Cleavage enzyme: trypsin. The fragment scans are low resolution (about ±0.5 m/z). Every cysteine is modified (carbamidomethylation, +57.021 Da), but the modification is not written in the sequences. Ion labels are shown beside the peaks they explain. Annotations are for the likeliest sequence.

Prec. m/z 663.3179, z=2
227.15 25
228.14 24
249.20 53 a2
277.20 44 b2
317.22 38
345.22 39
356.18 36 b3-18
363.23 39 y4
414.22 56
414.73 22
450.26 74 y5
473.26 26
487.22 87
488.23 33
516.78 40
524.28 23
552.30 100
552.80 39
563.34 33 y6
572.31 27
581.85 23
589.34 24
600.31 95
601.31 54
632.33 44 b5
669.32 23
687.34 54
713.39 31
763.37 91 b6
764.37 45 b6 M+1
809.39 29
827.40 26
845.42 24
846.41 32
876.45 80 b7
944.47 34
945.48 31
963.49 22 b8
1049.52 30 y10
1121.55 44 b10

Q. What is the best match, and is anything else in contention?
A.
#1 IYPEEMISTGVS (confident, 99%)